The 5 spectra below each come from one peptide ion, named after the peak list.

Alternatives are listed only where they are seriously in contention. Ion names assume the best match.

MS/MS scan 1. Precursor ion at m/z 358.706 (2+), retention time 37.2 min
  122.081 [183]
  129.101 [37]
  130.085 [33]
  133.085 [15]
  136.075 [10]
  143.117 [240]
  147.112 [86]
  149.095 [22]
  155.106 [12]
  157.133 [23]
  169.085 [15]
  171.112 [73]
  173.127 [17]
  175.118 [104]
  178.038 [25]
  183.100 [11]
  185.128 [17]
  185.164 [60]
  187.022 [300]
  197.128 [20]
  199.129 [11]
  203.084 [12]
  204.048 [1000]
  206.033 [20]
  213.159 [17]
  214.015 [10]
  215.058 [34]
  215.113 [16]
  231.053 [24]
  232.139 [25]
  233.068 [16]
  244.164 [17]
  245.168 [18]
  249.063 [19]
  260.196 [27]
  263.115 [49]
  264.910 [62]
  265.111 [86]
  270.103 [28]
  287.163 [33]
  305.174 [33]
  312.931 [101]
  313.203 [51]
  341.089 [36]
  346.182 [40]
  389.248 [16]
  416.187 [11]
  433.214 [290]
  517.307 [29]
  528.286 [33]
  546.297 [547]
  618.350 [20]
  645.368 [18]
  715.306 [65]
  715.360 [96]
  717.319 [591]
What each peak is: [(175.118, "y1 +R"), (232.139, "y2 +G"), (346.182, "y3 +N"), (433.214, "y4 +S"), (546.297, "y5 +I"), (645.368, "y6 +V"), (171.112, "b2 +AV"), (215.113, "y2-NH3"), (416.187, "y4-NH3"), (528.286, "y5-H2O"), (143.117, "a2")]
Leading candidate: AVISNGR
Confidence: very strong, 99%
Matched intensity: 29%; Species: Homo sapiens

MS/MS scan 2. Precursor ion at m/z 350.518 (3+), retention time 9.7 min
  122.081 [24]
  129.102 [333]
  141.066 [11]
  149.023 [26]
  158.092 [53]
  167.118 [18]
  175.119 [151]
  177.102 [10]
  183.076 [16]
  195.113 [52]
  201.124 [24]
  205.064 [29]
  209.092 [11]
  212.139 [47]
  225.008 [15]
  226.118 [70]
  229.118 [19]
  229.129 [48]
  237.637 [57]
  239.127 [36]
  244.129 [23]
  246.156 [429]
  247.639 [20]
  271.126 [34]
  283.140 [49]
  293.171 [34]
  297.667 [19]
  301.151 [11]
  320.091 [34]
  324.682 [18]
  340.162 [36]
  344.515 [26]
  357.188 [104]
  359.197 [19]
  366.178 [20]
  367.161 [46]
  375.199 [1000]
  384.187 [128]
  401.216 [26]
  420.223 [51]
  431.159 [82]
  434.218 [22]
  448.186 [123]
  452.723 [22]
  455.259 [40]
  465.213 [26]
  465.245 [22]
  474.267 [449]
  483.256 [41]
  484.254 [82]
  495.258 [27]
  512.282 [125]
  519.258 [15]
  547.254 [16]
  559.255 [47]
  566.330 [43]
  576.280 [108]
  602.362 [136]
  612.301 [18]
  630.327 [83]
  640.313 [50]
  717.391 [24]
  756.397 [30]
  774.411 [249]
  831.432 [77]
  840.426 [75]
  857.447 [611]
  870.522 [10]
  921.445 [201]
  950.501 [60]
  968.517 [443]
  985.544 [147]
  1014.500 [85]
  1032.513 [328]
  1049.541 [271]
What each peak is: [(175.119, "y1 +R"), (246.156, "y2 +A"), (375.199, "y3 +E"), (474.267, "y4 +V"), (237.637, "y4²⁺"), (602.362, "y5 +K"), (717.391, "y6 +D"), (359.197, "y6²⁺"), (774.411, "y7 +G"), (921.445, "y8 +M(+15.99)"), (448.186, "b4"), (576.280, "b5 +K"), (158.092, "y1-NH3"), (229.129, "y2-NH3"), (357.188, "y3-H2O"), (293.171, "y5-NH3²⁺"), (756.397, "y7-H2O"), (857.447, "y8-CH4SO"), (212.139, "b2-CH4SO"), (384.187, "b4-CH4SO"), (431.159, "b4-NH3"), (512.282, "b5-CH4SO"), (559.255, "b5-NH3"), (344.515, "parent-H2O³⁺"), (1049.541, "parent"), (201.124, "int. VE-CO"), (205.064, "int. M(+15.99)G"), (229.118, "int. VE"), (244.129, "int. DK"), (301.151, "int. GDK"), (320.091, "int. M(+15.99)GD")]
Leading candidate: KM(+15.99)GDKVEAR
Confidence: very strong, 99%
Matched intensity: 64%; Species: Homo sapiens

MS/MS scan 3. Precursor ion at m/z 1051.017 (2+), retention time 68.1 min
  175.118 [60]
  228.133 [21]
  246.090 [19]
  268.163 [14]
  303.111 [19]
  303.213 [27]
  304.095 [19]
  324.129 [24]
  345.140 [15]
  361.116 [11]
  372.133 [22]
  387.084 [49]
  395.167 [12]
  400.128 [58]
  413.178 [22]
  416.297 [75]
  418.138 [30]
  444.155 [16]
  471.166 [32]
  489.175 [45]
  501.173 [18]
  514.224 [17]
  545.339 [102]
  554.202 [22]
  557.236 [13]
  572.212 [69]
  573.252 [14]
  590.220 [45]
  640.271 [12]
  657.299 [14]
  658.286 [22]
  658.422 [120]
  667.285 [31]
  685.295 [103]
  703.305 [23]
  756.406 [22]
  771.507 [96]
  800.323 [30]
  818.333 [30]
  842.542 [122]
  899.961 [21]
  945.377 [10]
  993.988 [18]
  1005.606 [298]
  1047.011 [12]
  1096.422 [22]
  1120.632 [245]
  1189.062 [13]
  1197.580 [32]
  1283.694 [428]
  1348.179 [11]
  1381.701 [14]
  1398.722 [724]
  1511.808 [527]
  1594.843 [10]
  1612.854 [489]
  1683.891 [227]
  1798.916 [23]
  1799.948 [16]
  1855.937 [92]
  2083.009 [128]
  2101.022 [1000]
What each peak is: [(175.118, "y1 +R"), (303.213, "y2 +K"), (416.297, "y3 +L"), (545.339, "y4 +E"), (658.422, "y5 +L"), (771.507, "y6 +L"), (842.542, "y7 +A"), (1005.606, "y8 +Y"), (1120.632, "y9 +D"), (1283.694, "y10 +Y"), (1398.722, "y11 +D"), (1511.808, "y12 +L"), (756.406, "y12²⁺"), (1612.854, "y13 +T"), (1683.891, "y14 +A"), (1798.916, "y15 +D"), (899.961, "y15²⁺"), (1855.937, "y16 +G"), (993.988, "y17²⁺ +M"), (246.090, "b3 +GGM"), (303.111, "b4 +G"), (418.138, "b5 +D"), (489.175, "b6 +A"), (590.220, "b7 +T"), (703.305, "b8 +L"), (818.333, "b9 +D"), (1096.422, "b11 +YD"), (1381.701, "y11-NH3"), (1594.843, "y13-H2O"), (400.128, "b5-H2O"), (471.166, "b6-H2O"), (572.212, "b7-H2O"), (685.295, "b8-H2O"), (800.323, "b9-H2O"), (2101.022, "parent"), (304.095, "int. MGD"), (345.140, "int. GDAT"), (361.116, "int. GMGD")]
Leading candidate: GGMGDATLDYDYALLELKR
Confidence: very strong, 99%
Matched intensity: 90%; Species: Homo sapiens

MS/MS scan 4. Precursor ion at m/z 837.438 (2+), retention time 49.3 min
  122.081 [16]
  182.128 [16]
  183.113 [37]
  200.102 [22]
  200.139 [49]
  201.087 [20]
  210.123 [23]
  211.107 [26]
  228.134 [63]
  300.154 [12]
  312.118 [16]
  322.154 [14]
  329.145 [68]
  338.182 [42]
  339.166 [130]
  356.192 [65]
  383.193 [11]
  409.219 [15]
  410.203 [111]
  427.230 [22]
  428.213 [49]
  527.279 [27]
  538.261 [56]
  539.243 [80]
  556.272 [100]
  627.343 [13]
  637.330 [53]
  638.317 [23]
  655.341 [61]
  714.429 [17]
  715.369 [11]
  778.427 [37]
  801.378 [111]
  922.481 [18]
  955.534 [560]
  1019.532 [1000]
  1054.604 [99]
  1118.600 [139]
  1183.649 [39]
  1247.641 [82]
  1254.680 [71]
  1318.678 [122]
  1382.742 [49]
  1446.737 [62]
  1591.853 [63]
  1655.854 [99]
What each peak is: [(322.154, "y2 +M(+15.99)R"), (778.427, "y6"), (922.481, "y8 +GS"), (1019.532, "y9 +P"), (1118.600, "y10 +V"), (1247.641, "y11 +E"), (1318.678, "y12 +A"), (1446.737, "y13 +Q"), (228.134, "b2 +QV"), (356.192, "b3 +Q"), (427.230, "b4 +A"), (556.272, "b5 +E"), (655.341, "b6 +V"), (714.429, "y6-CH4SO"), (955.534, "y9-CH4SO"), (1054.604, "y10-CH4SO"), (1183.649, "y11-CH4SO"), (1254.680, "y12-CH4SO"), (1382.742, "y13-CH4SO"), (210.123, "b2-H2O"), (211.107, "b2-NH3"), (338.182, "b3-H2O"), (339.166, "b3-NH3"), (409.219, "b4-H2O"), (410.203, "b4-NH3"), (538.261, "b5-H2O"), (539.243, "b5-NH3"), (637.330, "b6-H2O"), (638.317, "b6-NH3"), (200.139, "a2"), (627.343, "a6"), (200.102, "int. QA"), (201.087, "int. AE"), (300.154, "int. AEV"), (329.145, "int. QAE"), (383.193, "int. EVPG"), (428.213, "int. VQAE")]
Leading candidate: QVQAEVPGSPIFVM(+15.99)R
Confidence: very strong, 99%
Matched intensity: 90%; Species: Homo sapiens

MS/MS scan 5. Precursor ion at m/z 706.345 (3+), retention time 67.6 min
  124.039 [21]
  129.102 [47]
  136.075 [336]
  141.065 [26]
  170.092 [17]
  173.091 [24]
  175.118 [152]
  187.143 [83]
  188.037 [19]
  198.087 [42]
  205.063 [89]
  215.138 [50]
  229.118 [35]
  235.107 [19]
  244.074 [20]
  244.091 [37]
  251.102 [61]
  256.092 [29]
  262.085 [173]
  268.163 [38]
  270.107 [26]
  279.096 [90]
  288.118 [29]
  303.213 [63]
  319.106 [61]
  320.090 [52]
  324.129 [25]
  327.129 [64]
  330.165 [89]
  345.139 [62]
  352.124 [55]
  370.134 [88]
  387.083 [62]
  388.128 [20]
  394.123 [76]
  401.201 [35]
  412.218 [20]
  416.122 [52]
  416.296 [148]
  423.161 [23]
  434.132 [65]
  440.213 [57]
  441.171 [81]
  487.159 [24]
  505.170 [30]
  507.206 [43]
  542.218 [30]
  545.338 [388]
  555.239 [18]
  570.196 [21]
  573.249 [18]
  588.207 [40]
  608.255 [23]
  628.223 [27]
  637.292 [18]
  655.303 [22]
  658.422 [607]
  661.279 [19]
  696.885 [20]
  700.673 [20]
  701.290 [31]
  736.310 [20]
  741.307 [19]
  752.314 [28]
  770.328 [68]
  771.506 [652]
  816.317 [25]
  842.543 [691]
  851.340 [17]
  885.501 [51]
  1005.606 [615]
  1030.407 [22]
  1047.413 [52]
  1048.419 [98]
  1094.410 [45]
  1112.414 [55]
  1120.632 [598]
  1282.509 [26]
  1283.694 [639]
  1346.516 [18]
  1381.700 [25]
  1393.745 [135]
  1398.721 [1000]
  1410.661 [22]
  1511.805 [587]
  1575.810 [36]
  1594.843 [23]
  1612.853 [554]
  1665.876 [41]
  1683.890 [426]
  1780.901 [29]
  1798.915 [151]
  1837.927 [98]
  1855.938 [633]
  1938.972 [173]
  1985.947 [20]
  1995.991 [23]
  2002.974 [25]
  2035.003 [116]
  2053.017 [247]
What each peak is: [(175.118, "y1 +R"), (303.213, "y2 +K"), (416.296, "y3 +L"), (545.338, "y4 +E"), (658.422, "y5 +L"), (771.506, "y6 +L"), (842.543, "y7 +A"), (1005.606, "y8 +Y"), (1120.632, "y9 +D"), (1283.694, "y10 +Y"), (1398.721, "y11 +D"), (1511.805, "y12 +L"), (1612.853, "y13 +T"), (1683.890, "y14 +A"), (1798.915, "y15 +D"), (1855.938, "y16 +G"), (2002.974, "y17 +M(+15.99)"), (262.085, "b3 +GGM(+15.99)"), (319.106, "b4 +G"), (434.132, "b5 +D"), (505.170, "b6 +A"), (1112.414, "b11"), (1346.516, "b13 +YA"), (1381.700, "y11-NH3"), (1594.843, "y13-H2O"), (1665.876, "y14-H2O"), (1780.901, "y15-H2O"), (1837.927, "y16-H2O"), (1938.972, "y17-CH4SO"), (1985.947, "y17-NH3"), (1995.991, "y18-CH4SO"), (198.087, "b3-CH4SO"), (244.074, "b3-H2O"), (370.134, "b5-CH4SO"), (416.122, "b5-H2O"), (441.171, "b6-CH4SO"), (487.159, "b6-H2O"), (542.218, "b7-CH4SO"), (588.207, "b7-H2O"), (655.303, "b8-CH4SO"), (701.290, "b8-H2O"), (770.328, "b9-CH4SO"), (816.317, "b9-H2O"), (1048.419, "b11-CH4SO"), (1094.410, "b11-H2O"), (1282.509, "b13-CH4SO"), (700.673, "parent-NH3³⁺"), (173.091, "int. AT"), (187.143, "int. TL-CO"), (205.063, "int. GM(+15.99)"), (215.138, "int. TL"), (229.118, "int. LD"), (235.107, "int. YA"), (244.091, "int. GDA"), (251.102, "int. DY-CO"), (270.107, "int. DAT-H2O"), (279.096, "int. DY"), (288.118, "int. DAT"), (320.090, "int. M(+15.99)GD"), (330.165, "int. TLD"), (345.139, "int. GDAT"), (394.123, "int. DYD"), (401.201, "int. DATL"), (507.206, "int. LDYD"), (136.075, "Imm-Y")]
Leading candidate: GGM(+15.99)GDATLDYDYALLELKR
Confidence: very strong, 99%
Matched intensity: 88%; Species: Homo sapiens

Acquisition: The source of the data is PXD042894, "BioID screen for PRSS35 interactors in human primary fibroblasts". The analysed material came from Homo sapiens. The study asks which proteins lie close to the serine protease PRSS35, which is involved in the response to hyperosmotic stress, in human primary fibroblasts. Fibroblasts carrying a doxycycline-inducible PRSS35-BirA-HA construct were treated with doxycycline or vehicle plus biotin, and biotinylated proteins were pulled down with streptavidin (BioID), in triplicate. For digestion, trypsin was used. The measurements were made on Q Exactive HF.